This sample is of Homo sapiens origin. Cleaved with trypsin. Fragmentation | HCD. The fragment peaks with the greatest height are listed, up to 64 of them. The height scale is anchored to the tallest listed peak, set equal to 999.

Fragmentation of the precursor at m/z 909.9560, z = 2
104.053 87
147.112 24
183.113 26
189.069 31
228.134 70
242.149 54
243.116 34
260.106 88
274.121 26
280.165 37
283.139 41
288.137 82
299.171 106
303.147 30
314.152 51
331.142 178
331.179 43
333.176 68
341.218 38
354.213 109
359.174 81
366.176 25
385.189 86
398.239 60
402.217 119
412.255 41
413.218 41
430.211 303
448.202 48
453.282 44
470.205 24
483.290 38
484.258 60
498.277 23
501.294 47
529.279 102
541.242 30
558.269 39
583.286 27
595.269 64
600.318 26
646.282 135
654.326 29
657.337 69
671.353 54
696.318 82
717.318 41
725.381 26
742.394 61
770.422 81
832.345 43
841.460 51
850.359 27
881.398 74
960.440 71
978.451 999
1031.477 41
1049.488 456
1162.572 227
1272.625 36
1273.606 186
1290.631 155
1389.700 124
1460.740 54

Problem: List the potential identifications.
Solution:
1. VGMAAVQLAPGQTFDGEK: 0.99

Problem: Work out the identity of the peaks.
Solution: 104.053 is Imm-M; 147.112 is y1; 189.069 is GM internal; 228.134 is VQ internal; 242.149 is QL internal; 260.106 is GMA internal; 274.121 is MAA internal; 283.139 is PGQ internal; 288.137 is b3; 299.171 is AVQ internal; 331.142 is GMAA internal; 331.179 is a4; 333.176 is y3; 341.218 is VQL internal; 359.174 is b4; 402.217 is a5; 412.255 is AVQL internal; 430.211 is b5; 448.202 is y4; 529.279 is b6; 595.269 is y5; 646.282 is PGQTFD internal; 657.337 is b7; 696.318 is y6; 770.422 is b8; 841.460 is b9; 881.398 is y8; 960.440 is y9-H2O; 978.451 is y9; 1031.477 is y10-H2O; 1049.488 is y10; 1162.572 is y11; 1272.625 is y12-H2O; 1273.606 is y12-NH3; 1290.631 is y12; 1389.700 is y13; 1460.740 is y14

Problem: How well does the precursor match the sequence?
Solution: Computed m/z 909.9564, giving -0.4 ppm error.